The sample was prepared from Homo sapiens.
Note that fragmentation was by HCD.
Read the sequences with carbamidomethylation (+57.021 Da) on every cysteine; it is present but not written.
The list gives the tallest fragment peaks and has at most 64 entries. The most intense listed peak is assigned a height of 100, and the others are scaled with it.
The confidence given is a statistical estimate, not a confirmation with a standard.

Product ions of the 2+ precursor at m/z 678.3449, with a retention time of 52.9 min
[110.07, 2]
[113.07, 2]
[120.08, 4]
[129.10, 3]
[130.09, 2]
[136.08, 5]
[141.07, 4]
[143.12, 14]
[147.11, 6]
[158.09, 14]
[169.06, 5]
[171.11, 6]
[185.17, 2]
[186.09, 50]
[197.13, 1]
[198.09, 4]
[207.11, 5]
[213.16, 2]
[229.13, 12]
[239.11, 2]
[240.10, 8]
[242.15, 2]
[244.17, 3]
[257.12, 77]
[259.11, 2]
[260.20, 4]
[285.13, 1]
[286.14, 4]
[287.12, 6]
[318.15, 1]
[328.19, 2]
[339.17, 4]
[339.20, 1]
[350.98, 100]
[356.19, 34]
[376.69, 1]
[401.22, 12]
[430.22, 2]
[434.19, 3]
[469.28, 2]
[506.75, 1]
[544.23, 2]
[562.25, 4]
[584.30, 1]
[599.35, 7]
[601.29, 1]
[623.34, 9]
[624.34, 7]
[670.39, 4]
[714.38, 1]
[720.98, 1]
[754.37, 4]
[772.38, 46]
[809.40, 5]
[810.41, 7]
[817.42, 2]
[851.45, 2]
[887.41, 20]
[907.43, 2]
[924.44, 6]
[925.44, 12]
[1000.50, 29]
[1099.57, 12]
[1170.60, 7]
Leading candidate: NAAVIDPLQFHM
Reliability: near certain, 99%
Also possible: none
Modified residues: none | Molecular formula: C61H94N16O17S | Monoisotopic mass: 1354.6704 Da | Mass error: +3.6 ppm | Backbone bonds with an ion: 8 of 11 | From protein: Ribosomal protein S6 kinase alpha-5 (RPS6KA5, O75582) | Location: 387-398 | Residues the ladder does not order: N1-A2, P7-L8, H11-M12
Matched peaks:
ion	m/z
y2	287.12
y3	434.19
y4	562.25
y6	772.38
y7	887.41
y8	1000.50
y9	1099.57
y10	1170.60
b2	186.09
b3	257.12
b4	356.19
b5	469.28
b6	584.30
y4-H2O	544.23
b2-NH3	169.06
b3-H2O	239.11
b3-NH3	240.10
b4-NH3	339.17
a2	158.09
a3	229.13
AV-CO internal	143.12
AV internal	171.11
VI-CO internal	185.17
VI internal	213.16
LQ internal	242.15
FH internal	285.13
PLQ internal	339.20
imm. H	110.07
imm. F	120.08